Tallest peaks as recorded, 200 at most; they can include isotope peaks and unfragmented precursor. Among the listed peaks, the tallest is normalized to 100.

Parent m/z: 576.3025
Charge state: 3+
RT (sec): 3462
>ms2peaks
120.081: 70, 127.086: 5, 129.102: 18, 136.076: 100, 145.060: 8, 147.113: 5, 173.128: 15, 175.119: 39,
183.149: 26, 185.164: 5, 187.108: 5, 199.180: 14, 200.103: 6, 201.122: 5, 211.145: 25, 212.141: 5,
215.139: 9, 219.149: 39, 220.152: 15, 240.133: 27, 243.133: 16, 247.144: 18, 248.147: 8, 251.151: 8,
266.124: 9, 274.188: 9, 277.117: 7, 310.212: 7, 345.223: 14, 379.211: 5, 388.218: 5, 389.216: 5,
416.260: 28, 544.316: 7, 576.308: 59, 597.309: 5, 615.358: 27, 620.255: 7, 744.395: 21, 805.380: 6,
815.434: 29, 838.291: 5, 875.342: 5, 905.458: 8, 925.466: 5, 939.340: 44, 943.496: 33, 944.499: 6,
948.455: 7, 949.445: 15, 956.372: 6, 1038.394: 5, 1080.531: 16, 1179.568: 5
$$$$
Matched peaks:
175.119,y1 +R
274.188,y2 +V
345.223,y3 +A
416.260,y4 +A
544.316,y5 +Q
615.358,y6 +A
744.395,y7 +E
815.434,y8 +A
943.496,y9 +Q
1080.531,y10 +H
145.060,b2 +GS
925.466,y9-H2O
240.133,b3-H2O
379.211,int LHQ
120.081,imm F
944.499,y9+i
Candidate: GSLEFLHQAEAQAAVR
Confidence in the match: 0.99
Modified residues: none
Molecular formula: C75H119N23O24
Monoisotopic mass: 1725.8798 Da
Error: +3.4 ppm
Matched intensity: 38%
Bond coverage: 11 of 15
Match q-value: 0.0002
Measured neutral mass: 1725.886 Da
Order taken from the database: G1-S2, L3-L6

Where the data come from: Sample: Microbacterium sp. Experimental condition: strain: HG3. The peptides come from proteins digested with trypsin. Acquisition instrument: Q Exactive HF.